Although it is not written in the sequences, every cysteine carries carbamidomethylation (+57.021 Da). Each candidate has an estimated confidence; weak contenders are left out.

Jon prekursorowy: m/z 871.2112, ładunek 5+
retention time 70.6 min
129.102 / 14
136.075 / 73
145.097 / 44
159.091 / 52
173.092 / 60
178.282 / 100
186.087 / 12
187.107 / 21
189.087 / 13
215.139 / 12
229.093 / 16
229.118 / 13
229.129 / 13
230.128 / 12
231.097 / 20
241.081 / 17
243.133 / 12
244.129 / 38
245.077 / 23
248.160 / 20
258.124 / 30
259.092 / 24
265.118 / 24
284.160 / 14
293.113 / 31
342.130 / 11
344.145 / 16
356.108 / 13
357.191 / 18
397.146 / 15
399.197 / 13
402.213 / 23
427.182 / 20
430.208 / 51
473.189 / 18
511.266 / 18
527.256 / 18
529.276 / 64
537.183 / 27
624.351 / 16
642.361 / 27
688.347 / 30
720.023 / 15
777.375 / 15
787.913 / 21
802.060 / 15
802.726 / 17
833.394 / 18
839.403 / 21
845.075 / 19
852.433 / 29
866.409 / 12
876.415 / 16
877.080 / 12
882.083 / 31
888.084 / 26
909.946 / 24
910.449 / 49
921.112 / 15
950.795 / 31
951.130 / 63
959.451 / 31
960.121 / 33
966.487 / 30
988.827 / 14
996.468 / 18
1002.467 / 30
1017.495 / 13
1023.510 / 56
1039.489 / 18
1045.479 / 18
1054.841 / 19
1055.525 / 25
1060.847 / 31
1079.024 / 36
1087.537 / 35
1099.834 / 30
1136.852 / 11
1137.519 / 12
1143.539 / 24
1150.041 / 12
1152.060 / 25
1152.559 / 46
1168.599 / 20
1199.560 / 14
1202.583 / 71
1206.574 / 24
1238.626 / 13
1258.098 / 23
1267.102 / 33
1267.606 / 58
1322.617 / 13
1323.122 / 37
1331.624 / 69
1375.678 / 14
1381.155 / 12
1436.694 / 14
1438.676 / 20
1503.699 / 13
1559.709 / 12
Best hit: TAAWVLNNGQYEEDVEETEQNLDEAKHAEKYEQEITK
Probability correct: 0.99
Precursor mass error: +3.6 ppm
Bond coverage: 24 of 36
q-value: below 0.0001
Protein's organism: Homo sapiens
Neutral mass: 4351.020 Da
Residues whose order the peaks leave open: T1-A2, N7-Q10, A25-K26, A28-K30, Y31-I35, T36-K37
Peak annotations: 248.16 is y2; 910.45 is y7; 1238.63 is y10; 1375.68 is y11; 688.35 is y11(2+); 787.91 is y13(2+); 852.43 is y14(2+); 909.95 is y15(2+); 966.49 is y16(2+); 1023.51 is y17(2+); 1087.54 is y18(2+); 1152.06 is y19(2+); 1202.58 is y20(2+); 802.06 is y20(3+); 1267.10 is y21(2+); 845.08 is y21(3+); 1331.62 is y22(2+); 888.08 is y22(3+); 1381.16 is y23(2+); 921.11 is y23(3+); 1438.68 is y24(2+); 959.45 is y24(3+); 1002.47 is y25(3+); 1045.48 is y26(3+); 1099.83 is y27(3+); 173.09 is b2; 244.13 is b3; 430.21 is b4; 529.28 is b5; 642.36 is b6; 1055.53 is b10; 129.10 is y1-H2O; 1079.02 is y18-NH3(2+); 1143.54 is y19-NH3(2+); 1258.10 is y21-H2O(2+); 1322.62 is y22-H2O(2+); 1323.12 is y22-NH3(2+); 511.27 is b5-H2O; 624.35 is b6-H2O; 145.10 is a2; 402.21 is a4; 186.09 is internal GQ; 215.14 is internal IT; 229.09 is internal NN; 229.12 is internal VE; 230.13 is internal AW-CO; 231.10 is internal ET; 241.08 is internal EE-H2O; 243.13 is internal EI; 245.08 is internal ED; 258.12 is internal AW; 259.09 is internal EE; 265.12 is internal YE-CO; 293.11 is internal YE; 344.15 is internal EDV; 357.19 is internal AWV; 399.20 is internal LNNG; 473.19 is internal EEDV; 537.18 is internal YEED; 136.08 is immonium Y; 159.09 is immonium W; 1152.56 is y19(2+)+i; 1267.61 is y21(2+)+i

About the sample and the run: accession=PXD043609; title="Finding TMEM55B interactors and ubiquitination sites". Sample species: Homo sapiens. Experimental condition: strain: U2OS; material: cells; genotype: overexpression of TMEM55B-GFP; extract: GFP immunoprecipitation, gel bands. Digestion: trypsin. Note that the data were acquired on Orbitrap Fusion Lumos with HCD fragmentation.